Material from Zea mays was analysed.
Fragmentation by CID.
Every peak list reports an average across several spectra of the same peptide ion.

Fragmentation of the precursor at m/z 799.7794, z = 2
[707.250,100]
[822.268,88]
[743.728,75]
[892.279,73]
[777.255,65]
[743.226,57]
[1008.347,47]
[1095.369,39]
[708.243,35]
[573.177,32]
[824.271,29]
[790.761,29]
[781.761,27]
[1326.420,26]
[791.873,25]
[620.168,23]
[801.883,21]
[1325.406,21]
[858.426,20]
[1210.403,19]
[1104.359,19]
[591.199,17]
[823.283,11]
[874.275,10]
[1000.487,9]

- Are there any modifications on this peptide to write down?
  Yes. Mods: carbamidomethylation on C2, carbamidomethylation on C11 and carbamidomethylation on C12.

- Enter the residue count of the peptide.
  13 residues in total.

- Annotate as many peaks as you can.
  707.250 -> y5, 822.268 -> y6 +D, 1008.347 -> y8 +GE, 1095.369 -> y9 +S, 1210.403 -> y10 +D, 1325.406 -> y11 +D, 743.226 -> y12 2+ +C[Carbamidomethyl], 591.199 -> b5, 777.255 -> b7 +GE, 892.279 -> b8 +D, 1104.359 -> b10 +PD, 573.177 -> b5-H2O, 874.275 -> b8-H2O, 790.761 -> p-H2O 2+, 708.243 -> y5 isotope, 743.728 -> y12 2+ isotope, 823.283 -> y6 isotope, 1326.420 -> y11 isotope

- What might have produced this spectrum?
  IC[Carbamidomethyl]DDSGEDPDC[Carbamidomethyl]C[Carbamidomethyl]R
Posterior probability: 0.99